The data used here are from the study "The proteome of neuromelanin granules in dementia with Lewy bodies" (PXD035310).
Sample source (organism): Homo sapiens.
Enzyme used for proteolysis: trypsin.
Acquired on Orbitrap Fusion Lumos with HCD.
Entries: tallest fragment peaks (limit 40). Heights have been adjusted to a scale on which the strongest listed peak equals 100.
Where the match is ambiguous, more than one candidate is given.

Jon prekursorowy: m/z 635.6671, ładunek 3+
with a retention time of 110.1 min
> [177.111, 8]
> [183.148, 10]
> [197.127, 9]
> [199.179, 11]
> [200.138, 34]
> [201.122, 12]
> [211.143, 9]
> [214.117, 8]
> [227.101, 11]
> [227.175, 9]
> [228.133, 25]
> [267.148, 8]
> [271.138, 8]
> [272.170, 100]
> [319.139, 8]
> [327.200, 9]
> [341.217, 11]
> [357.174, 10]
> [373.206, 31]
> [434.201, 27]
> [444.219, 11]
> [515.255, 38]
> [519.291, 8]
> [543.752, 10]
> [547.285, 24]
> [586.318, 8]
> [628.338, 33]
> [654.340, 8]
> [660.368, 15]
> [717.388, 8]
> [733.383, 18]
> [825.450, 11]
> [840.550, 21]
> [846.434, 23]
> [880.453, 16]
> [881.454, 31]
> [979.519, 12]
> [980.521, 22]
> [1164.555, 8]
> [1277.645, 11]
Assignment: (+57.02)-VGGYILGEFGNLIAGDPR
ID confidence: 75%
Not ruled out: none close
Fragment annotation:
- 272.170: y2 +PR
- 444.219: y4 +GD
- 515.255: y5 +A
- 628.338: y6 +I
- 214.117: b2 +(+57.02)-VG
- 271.138: b3 +G
- 434.201: b4 +Y
- 547.285: b5 +I
- 660.368: b6 +L
- 717.388: b7 +G
- 846.434: b8 +E
- 1164.555: b11 +FGN
- 1277.645: b12 +L
- 519.291: a5
- 199.179: int(IL-CO)
- 200.138: int(NL-CO)
- 227.175: int(IL)
- 228.133: int(NL)
- 319.139: int(FGN)
- 341.217: int(NLI)
- 357.174: int(IAGD)